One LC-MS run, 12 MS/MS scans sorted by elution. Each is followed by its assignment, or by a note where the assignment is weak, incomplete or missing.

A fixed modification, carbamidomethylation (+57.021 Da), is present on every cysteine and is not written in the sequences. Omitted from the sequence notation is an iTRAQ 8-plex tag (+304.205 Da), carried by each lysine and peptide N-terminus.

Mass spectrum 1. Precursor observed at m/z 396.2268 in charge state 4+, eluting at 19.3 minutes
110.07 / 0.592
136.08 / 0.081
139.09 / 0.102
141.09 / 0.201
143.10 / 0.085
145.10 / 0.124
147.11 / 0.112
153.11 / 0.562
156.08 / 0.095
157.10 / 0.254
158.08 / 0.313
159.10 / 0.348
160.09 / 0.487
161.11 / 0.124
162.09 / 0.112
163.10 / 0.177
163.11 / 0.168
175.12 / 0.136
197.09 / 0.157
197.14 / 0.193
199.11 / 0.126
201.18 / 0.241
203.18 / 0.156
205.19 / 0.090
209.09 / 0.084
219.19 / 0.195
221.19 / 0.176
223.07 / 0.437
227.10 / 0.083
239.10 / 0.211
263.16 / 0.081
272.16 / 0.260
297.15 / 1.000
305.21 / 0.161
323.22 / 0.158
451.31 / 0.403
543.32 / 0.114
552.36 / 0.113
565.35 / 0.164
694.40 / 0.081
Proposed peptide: ASAHFQGGAK (tentative, 60%)
Ions assigned: imm(H) = 110.07, y1 = 451.31

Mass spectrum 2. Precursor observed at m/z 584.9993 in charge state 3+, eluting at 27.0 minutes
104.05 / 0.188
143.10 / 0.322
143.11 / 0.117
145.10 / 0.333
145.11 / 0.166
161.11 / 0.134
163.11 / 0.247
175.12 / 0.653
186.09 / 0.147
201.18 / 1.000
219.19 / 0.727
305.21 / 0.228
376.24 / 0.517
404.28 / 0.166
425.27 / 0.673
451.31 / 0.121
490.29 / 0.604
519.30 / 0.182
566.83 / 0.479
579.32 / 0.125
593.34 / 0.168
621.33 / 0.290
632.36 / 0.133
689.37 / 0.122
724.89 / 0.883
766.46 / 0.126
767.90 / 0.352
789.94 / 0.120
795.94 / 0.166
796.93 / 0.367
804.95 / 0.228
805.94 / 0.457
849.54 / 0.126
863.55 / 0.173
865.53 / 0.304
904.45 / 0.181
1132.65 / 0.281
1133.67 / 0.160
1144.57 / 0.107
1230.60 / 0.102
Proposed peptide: ANMPADKLER (confident, 99%)
Ions assigned: imm(M) = 104.05, y1 = 175.12, tag ion = 305.21, b1 = 376.24, y4²⁺ = 425.27, b2 = 490.29, y7²⁺ = 566.83, parent-NH3³⁺ = 579.32, a3 = 593.34, b3 = 621.33, y8²⁺ = 632.36, y9²⁺ = 689.37, b9²⁺ = 789.94, y4 = 849.54, b6 = 904.45, y7 = 1132.65

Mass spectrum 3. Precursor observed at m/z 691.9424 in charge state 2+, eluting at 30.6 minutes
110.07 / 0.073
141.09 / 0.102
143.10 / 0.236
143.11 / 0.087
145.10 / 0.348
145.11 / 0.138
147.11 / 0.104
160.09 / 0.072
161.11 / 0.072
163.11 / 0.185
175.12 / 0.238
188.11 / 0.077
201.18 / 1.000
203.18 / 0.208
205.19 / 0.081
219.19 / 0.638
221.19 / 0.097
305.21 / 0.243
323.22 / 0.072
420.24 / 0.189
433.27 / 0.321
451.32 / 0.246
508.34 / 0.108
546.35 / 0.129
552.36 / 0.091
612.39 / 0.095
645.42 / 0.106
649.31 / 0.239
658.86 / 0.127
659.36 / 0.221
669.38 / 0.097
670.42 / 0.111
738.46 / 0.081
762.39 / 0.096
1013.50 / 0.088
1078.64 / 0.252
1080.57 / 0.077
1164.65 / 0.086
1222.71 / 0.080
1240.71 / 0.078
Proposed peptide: QLVSVTK (fairly confident, 90%)
Ions assigned: tag ion = 305.21, b1 = 433.27, y1 = 451.32, b2 = 546.35, y2 = 552.36, b3 = 645.42, y4 = 738.46

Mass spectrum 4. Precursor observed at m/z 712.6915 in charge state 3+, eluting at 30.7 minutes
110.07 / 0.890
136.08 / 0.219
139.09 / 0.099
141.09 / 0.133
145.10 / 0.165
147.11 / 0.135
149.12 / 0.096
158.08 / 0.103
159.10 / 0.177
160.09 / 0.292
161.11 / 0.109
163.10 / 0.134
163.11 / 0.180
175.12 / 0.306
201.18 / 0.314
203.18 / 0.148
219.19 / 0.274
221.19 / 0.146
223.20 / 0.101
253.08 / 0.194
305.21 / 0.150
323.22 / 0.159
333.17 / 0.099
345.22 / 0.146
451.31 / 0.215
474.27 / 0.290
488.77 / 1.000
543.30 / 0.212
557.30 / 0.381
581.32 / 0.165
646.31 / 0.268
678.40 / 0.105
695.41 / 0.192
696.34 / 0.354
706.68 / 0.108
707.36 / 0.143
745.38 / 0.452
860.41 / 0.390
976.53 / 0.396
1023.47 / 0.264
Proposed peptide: RGTLEDHYDVGDELGR (confident, 99%)
Ions assigned: imm(H) = 110.07, imm(Y) = 136.08, y1 = 175.12, y3 = 345.22, y4 = 474.27, b6²⁺ = 488.77, b7²⁺ = 557.30, y6 = 646.31, b9²⁺ = 696.34, parent-H2O³⁺ = 706.68, y7 = 745.38, y8 = 860.41, b6 = 976.53, y9 = 1023.47

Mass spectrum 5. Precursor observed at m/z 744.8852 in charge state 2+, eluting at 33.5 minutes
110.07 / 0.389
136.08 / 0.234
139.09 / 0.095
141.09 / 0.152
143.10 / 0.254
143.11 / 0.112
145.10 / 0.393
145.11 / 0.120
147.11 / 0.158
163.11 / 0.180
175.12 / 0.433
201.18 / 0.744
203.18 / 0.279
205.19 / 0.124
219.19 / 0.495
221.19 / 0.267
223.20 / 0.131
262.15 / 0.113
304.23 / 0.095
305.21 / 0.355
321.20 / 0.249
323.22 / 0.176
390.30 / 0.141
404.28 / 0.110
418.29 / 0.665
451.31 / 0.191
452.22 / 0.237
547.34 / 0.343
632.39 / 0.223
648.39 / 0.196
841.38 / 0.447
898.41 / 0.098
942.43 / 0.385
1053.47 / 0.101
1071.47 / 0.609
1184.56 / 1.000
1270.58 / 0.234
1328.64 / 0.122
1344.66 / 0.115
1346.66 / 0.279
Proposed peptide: IETPYENYR (confident, 99%)
Ions assigned: imm(Y) = 136.08, y1 = 175.12, a1 = 390.30, b1 = 418.29, y3 = 452.22, b2 = 547.34, b3 = 648.39, y6 = 841.38, y7 = 942.43, y8-H2O = 1053.47, y8 = 1071.47

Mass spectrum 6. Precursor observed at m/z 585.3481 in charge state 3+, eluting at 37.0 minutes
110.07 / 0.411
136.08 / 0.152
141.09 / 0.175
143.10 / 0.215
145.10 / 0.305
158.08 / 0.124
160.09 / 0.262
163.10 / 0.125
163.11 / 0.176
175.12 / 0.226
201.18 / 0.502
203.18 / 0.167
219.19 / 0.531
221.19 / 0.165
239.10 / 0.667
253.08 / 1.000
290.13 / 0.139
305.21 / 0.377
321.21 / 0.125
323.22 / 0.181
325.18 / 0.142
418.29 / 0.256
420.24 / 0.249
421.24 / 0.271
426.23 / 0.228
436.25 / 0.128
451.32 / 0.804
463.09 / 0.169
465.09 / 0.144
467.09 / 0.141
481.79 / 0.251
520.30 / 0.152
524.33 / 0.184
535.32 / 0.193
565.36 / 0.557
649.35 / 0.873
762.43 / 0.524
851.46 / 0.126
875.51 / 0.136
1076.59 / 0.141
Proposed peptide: SQEILSNINK (confident, 99%)
Ions assigned: y1 = 451.32, b2 = 520.30, y2 = 565.36, b3 = 649.35, b4 = 762.43, b5 = 875.51, b7 = 1076.59

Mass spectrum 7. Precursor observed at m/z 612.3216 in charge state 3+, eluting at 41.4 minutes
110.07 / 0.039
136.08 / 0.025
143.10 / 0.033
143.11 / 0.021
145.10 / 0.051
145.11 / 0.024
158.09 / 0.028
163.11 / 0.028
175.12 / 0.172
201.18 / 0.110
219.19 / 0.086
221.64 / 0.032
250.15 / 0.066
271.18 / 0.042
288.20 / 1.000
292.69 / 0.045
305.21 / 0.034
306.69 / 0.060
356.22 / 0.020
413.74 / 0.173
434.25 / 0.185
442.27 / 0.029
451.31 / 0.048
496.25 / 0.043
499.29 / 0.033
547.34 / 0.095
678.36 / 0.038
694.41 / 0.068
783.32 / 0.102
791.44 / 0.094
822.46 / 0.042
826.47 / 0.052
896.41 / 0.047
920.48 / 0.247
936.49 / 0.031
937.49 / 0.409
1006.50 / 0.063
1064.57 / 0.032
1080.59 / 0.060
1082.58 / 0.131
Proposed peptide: HGIVDIIGDDTYGR (confident, 99%)
Ions assigned: imm(H) = 110.07, imm(Y) = 136.08, y1-NH3 = 158.09, y1 = 175.12, b1²⁺ = 221.64, b2²⁺ = 250.15, tag ion = 305.21, b3²⁺ = 306.69, b4²⁺ = 356.22, b5²⁺ = 413.74, b1 = 442.27, y4 = 496.25, b2 = 499.29, y7 = 783.32, b5 = 826.47, y8 = 896.41

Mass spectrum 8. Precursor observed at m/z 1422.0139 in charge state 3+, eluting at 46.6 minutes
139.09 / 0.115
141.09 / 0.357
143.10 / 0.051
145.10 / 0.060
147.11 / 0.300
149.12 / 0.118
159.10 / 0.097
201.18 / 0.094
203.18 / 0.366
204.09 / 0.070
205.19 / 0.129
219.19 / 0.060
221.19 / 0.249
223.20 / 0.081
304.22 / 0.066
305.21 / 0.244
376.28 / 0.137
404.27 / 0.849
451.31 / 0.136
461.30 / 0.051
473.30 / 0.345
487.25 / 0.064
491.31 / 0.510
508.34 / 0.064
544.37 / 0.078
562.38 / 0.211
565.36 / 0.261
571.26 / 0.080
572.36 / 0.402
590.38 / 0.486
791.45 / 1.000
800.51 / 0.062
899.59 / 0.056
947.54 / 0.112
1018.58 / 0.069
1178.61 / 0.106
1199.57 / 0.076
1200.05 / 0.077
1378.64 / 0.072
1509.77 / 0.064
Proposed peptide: VSVPIVSDDECRDAYGQSDIEDSMICAGVPEGGK (fairly confident, 90%)
Ions assigned: a1 = 376.28, b1 = 404.27, y1 = 451.31, b2-H2O = 473.30, b2 = 491.31, y2 = 508.34, a3 = 562.38, y3 = 565.36, b3-H2O = 572.36, b3 = 590.38, y5 = 791.45, b5 = 800.51, b6 = 899.59, y7 = 947.54, y8 = 1018.58, y9 = 1178.61, b19²⁺ = 1199.57, y20-H2O²⁺ = 1200.05, y12 = 1509.77

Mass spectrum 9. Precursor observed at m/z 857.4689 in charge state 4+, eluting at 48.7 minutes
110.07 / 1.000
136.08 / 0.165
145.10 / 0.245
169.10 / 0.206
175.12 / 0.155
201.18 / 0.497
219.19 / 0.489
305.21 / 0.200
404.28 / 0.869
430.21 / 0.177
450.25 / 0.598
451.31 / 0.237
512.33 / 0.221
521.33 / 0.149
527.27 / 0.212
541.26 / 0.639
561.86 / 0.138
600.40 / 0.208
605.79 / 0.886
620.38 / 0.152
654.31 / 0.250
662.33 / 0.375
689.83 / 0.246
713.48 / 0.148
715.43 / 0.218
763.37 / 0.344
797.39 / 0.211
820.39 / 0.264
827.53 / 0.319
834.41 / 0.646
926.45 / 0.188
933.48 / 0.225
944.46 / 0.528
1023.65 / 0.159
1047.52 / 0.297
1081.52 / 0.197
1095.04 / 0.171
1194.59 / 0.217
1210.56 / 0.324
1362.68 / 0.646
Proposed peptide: VPVLGGLTVVSDETTKDDYNTYK (fairly confident, 90%)
Ions assigned: imm(Y) = 136.08, tag ion = 305.21, b1 = 404.28, y1 = 451.31, b3 = 600.40, b4 = 713.48, y3 = 715.43, b6 = 827.53, b8-H2O = 1023.65

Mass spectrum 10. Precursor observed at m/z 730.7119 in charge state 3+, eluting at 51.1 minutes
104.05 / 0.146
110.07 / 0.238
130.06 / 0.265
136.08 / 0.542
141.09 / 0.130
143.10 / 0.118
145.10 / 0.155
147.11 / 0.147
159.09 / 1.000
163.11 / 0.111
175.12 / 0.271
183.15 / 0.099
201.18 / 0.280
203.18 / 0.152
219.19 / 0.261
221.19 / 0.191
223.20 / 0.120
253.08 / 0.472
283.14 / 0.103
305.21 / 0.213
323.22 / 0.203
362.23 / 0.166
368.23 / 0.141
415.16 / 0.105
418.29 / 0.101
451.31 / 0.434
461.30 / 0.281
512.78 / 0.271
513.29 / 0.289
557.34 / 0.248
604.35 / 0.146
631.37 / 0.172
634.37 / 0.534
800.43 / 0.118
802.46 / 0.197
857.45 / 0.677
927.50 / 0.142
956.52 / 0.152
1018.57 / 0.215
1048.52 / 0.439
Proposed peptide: TLDPAMDWVGGADTAPLR (fairly confident, 90%)
Ions assigned: imm(M) = 104.05, imm(W) = 159.09, y1 = 175.12, y3-NH3 = 368.23, internal-DPAM = 415.16, y5 = 557.34, b3 = 634.37, y8 = 800.43, b5 = 802.46, y9 = 857.45, y10 = 956.52, b7 = 1048.52

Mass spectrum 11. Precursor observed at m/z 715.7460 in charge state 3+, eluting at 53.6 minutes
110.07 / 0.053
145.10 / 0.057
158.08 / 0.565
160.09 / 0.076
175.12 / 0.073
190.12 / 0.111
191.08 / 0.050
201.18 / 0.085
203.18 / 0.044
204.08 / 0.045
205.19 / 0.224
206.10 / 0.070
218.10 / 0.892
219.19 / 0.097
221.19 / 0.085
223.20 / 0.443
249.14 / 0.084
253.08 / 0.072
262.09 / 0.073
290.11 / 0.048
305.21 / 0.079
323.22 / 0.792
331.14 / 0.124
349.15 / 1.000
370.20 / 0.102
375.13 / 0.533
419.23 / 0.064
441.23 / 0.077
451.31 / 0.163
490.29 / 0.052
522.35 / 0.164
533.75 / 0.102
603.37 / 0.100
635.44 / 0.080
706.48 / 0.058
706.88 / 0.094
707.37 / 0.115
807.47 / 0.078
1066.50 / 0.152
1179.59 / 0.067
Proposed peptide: TAM(ox)NVNDIFLAIAK (fairly confident, 90%)
Ions assigned: y1 = 451.31, y2 = 522.35, y3 = 635.44, y4 = 706.48, b7 = 1066.50, b8 = 1179.59

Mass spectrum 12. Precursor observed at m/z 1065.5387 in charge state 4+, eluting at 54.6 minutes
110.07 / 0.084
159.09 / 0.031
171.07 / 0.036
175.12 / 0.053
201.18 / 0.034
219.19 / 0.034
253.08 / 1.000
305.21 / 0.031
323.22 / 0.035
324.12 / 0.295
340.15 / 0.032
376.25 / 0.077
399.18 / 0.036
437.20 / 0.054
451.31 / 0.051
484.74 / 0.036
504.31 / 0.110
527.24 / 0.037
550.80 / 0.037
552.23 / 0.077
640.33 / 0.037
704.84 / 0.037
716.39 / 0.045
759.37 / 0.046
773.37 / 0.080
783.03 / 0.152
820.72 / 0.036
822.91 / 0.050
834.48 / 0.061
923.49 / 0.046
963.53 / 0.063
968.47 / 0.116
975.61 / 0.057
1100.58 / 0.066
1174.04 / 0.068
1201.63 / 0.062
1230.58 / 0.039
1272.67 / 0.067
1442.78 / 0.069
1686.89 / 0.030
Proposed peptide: AQPDHDPNTQHVLCGADADLIMLGLATHEANFTIIR (fairly confident, 90%)
Ions assigned: imm(H) = 110.07, y1 = 175.12, b1 = 376.25, b6²⁺ = 484.74, b2 = 504.31, y9²⁺ = 550.80, b10²⁺ = 704.84, b4 = 716.39, b11²⁺ = 773.37, b19³⁺ = 783.03, b20³⁺ = 820.72, b12²⁺ = 822.91, y7 = 834.48, y8 = 963.53, b6 = 968.47, y9 = 1100.58, b19²⁺ = 1174.04, y10 = 1201.63, b20²⁺ = 1230.58, y11 = 1272.67, y13 = 1442.78, y15 = 1686.89

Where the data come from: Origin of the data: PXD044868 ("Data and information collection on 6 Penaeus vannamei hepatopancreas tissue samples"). Sample origin: Penaeus vannamei. Recorded for this sample: material: hepatopancreas; treatment: white spot syndrome virus infection; time: 12 h post infection. The proteins underwent trypsin digestion. Acquisition instrument: Q Exactive HF.